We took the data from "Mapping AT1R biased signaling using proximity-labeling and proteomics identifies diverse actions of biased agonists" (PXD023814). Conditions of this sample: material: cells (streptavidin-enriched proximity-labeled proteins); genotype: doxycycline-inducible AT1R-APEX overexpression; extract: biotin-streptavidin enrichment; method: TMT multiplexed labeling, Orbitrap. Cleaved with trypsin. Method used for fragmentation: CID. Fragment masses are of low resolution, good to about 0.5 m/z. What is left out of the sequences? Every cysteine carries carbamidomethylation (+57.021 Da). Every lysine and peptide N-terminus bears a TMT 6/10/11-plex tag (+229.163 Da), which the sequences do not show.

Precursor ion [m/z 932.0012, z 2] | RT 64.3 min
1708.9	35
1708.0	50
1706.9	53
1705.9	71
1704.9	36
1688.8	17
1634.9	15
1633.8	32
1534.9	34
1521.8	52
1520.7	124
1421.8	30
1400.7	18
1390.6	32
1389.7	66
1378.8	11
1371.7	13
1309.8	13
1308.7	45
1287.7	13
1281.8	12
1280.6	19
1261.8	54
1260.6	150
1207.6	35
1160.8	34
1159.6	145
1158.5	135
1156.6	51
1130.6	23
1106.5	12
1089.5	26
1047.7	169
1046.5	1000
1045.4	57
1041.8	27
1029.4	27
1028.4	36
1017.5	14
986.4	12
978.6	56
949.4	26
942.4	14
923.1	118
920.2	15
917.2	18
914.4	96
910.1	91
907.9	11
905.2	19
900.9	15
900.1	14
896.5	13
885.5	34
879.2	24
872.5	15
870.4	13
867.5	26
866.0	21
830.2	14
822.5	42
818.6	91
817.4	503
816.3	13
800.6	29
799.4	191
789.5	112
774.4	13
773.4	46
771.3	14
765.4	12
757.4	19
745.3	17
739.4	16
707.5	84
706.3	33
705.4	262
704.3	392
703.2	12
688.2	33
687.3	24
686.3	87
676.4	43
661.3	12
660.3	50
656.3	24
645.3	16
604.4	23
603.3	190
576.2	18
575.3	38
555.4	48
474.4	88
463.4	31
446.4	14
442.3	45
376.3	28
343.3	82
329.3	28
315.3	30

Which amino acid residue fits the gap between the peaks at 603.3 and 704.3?
Spacing 101.0 -> threonine (T), residue mass 101.0.

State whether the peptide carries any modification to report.
None to report.

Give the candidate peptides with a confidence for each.
* LMETIPMIPSASTSR 0.99

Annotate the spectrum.
a1 (315.3); b1 (343.3); b2 (474.4); a3 (575.3); b3 (603.3); b3+i (604.4); a4 (676.4); b4-H2O (686.3); y7-NH3 (688.2); b4 (704.3); y7 (705.4); y7+i (706.3); a5 (789.5); b5-H2O (799.4); b5-H2O+i (800.6); b5 (817.4); b6 (914.4); parent-H2O^2 (923.1); y9 (949.4); y10-H2O (1028.4); y10 (1046.5); a8 (1130.6); b8 (1158.5); y11 (1159.6); y12 (1260.6); y12+i (1261.8); y13 (1389.7); y13+i (1390.6); y14 (1520.7); y14+i (1521.8); b14 (1688.8)

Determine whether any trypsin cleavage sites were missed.
Missed sites: 0.

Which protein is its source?
Protein shisa-2 homolog (SHISA2, Q6UWI4), residues 160 to 174.